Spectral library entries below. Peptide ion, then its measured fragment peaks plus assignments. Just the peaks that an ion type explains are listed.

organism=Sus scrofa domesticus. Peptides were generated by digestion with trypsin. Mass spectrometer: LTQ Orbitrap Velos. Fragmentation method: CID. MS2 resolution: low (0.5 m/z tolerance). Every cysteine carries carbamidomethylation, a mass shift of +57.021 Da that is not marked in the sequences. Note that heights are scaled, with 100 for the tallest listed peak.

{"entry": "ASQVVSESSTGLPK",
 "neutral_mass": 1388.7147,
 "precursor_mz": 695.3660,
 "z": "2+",
 "peaks": [
  {"mz": 244.21, "intensity": 44, "ann": "y(2)"},
  {"mz": 357.37, "intensity": 19, "ann": "y(3)"},
  {"mz": 515.43, "intensity": 18, "ann": "y(5)"},
  {"mz": 554.33, "intensity": 17, "ann": "b(6)-H2O"},
  {"mz": 602.48, "intensity": 41, "ann": "y(6)"},
  {"mz": 788.44, "intensity": 21, "ann": "b(8)"},
  {"mz": 818.54, "intensity": 40, "ann": "y(8)"},
  {"mz": 887.63, "intensity": 18, "ann": "y(9)-H2O"},
  {"mz": 905.51, "intensity": 100, "ann": "y(9)"},
  {"mz": 1004.65, "intensity": 55, "ann": "y(10)"},
  {"mz": 1015.57, "intensity": 23, "ann": "b(11)-H2O"},
  {"mz": 1033.67, "intensity": 23, "ann": "b(11)"},
  {"mz": 1103.65, "intensity": 24, "ann": "y(11)"},
  {"mz": 1128.70, "intensity": 22, "ann": "b(12)-H2O"},
  {"mz": 1146.74, "intensity": 72, "ann": "b(12)"}
]}
Confidence in the match: 99%